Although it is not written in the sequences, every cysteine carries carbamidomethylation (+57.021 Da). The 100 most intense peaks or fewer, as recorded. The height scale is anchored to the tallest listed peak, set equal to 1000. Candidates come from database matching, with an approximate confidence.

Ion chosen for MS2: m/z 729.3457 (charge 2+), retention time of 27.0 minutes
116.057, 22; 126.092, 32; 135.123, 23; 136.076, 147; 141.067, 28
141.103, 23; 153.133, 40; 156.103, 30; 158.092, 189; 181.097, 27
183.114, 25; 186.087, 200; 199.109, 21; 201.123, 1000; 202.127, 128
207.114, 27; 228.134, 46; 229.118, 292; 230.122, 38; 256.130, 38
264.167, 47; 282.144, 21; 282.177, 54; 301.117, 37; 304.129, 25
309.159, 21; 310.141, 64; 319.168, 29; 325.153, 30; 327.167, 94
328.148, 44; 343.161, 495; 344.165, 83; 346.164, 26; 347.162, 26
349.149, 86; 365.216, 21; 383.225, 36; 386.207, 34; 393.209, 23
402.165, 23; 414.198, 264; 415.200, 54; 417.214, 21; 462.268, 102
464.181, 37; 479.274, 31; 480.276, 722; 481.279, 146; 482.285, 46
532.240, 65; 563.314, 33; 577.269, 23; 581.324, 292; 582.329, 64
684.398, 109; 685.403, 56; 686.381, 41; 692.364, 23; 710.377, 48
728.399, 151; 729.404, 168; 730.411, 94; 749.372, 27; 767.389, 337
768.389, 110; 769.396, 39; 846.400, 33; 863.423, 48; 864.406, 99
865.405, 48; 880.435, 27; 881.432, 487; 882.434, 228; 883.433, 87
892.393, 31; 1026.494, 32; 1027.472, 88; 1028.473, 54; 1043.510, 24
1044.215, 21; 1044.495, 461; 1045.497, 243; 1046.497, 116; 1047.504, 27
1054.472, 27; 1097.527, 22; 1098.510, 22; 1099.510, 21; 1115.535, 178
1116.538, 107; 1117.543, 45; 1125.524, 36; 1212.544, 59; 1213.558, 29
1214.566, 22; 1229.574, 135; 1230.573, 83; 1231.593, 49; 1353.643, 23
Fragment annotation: 201.123 = a2; 480.276 = y4; 343.161 = b3; 881.432 = y8; 1044.495 = y9; 767.389 = y7; 581.324 = y5; 229.118 = b2; 414.198 = b4; 1045.497 = y9 13C; 882.434 = y8 13C; 186.087 = NA internal; 158.092 = NA-CO internal; 1115.535 = y10; 136.076 = immonium Y; 481.279 = y4 13C; 1229.574 = y11; 202.127 = a2 13C; 1046.497 = y9 13C2; 768.389 = y7 13C; 1116.538 = y10 13C; 462.268 = y4-H2O; 864.406 = y8-NH3; 1027.472 = y9-NH3; 883.433 = y8 13C2; 349.149 = NAY internal; 1230.573 = y11 13C; 344.165 = b3 13C; 310.141 = ETP-H2O internal; 582.329 = y5 13C; 1212.544 = y11-NH3; 282.177 = y2; 415.200 = b4 13C; 1028.473 = y9-NH3 13C; 863.423 = y8-H2O; 865.405 = y8-NH3 13C; 264.167 = y2-H2O; 482.285 = y4 13C2; 228.134 = IN internal; 1117.543 = y10 13C2; 328.148 = ETP internal; 153.133 = y1; 769.396 = y7 13C2; 230.122 = b2 13C; 301.117 = NGE internal; 464.181 = YNGE internal; 383.225 = y3; 386.207 = a4; 563.314 = y5-H2O; 1026.494 = y9-H2O; 325.153 = b3-H2O; 1213.558 = y11-NH3 13C; 749.372 = y7-H2O; 1047.504 = y9 13C3; 181.097 = TP-H2O internal; 402.165 = NGET internal; 692.364 = y6-H2O; 135.123 = y1-H2O; 1098.510 = y10-NH3; 1097.527 = y10-H2O; 1214.566 = y11-NH3 13C2; 199.109 = TP internal; 365.216 = y3-H2O; 1099.510 = y10-NH3 13C
Rank 1: DINAYNGETPTEK(+6.02)
Conf.: firm
Precursor mass error: -0.6 ppm | Bonds covered: 10 of 12 | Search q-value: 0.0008 | Protein match: Peroxiredoxin-6 (Prdx6, O08709) | Protein positions: 85-97 | Order not fixed by the main ion series: D1-I2, G7-E8

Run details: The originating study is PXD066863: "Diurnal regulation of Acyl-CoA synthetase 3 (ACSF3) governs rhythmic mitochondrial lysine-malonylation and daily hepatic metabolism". The material is from Mus musculus. Sample details: material: liver; genotype: Acsf3 knockdown (sh-Acsf3); time: 21 hour; extract: anti-malonyl-lysine antibody enrichment; spike-in: heavy SILAC liver reference mix. The sample was digested using trypsin. Mass spectrometer Orbitrap Exploris 480, fragmentation HCD.